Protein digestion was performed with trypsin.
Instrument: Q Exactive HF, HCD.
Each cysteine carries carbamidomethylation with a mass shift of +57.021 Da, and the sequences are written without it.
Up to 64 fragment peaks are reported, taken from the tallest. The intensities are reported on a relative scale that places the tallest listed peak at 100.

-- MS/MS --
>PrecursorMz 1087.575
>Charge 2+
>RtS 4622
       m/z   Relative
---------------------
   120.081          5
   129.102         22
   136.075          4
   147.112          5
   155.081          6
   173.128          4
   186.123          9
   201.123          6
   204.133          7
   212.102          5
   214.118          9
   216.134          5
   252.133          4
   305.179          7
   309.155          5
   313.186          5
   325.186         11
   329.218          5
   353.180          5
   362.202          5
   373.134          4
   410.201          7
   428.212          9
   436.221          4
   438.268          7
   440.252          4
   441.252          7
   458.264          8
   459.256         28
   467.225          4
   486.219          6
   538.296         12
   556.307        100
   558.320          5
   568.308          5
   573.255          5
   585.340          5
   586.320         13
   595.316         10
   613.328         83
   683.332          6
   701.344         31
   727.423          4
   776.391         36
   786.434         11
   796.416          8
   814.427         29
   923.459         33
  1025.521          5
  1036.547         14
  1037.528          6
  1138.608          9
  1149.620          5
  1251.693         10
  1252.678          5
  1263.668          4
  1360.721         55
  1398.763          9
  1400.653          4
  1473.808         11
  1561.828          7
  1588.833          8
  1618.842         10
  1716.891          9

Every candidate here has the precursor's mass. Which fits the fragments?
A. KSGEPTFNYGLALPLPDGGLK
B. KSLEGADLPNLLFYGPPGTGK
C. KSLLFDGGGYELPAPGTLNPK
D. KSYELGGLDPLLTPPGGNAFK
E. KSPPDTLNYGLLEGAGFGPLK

Answer: B
The matched b and y ions number 4 for A, 28 for B, 4 for C, 2 for D and 3 for E.

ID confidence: 0.99
Fragment annotation:
- 120.081: immonium F
- 129.102: y1-18
- 136.075: immonium Y
- 147.112: y1
- 155.081: GP internal
- 173.128: SL-28 internal
- 186.123: y2-18
- 201.123: SL internal
- 204.133: y2
- 212.102: PN internal
- 216.134: b2
- 252.133: GPP internal
- 305.179: y3
- 309.155: GPPG internal
- 325.186: LPN internal
- 329.218: b3
- 353.180: PPGT internal
- 362.202: y4
- 373.134: EGAD internal
- 410.201: PPGTG internal
- 438.268: LPNL internal
- 440.252: b4-18
- 458.264: b4
- 459.256: y5
- 538.296: y6-18
- 556.307: y6
- 558.320: a6
- 568.308: b6-18
- 585.340: PNLLF internal
- 586.320: b6
- 595.316: y7-18
- 613.328: y7
- 683.332: b7-18
- 701.344: b7
- 776.391: y8
- 786.434: a8
- 796.416: b8-18
- 814.427: b8
- 923.459: y9
- 1025.521: b10
- 1036.547: y10
- 1138.608: b11
- 1149.620: y11
- 1251.693: b12
- 1263.668: y12
- 1360.721: y13
- 1398.763: b13
- 1473.808: y14
- 1561.828: b14
- 1588.833: y15
- 1618.842: b15
- 1716.891: y17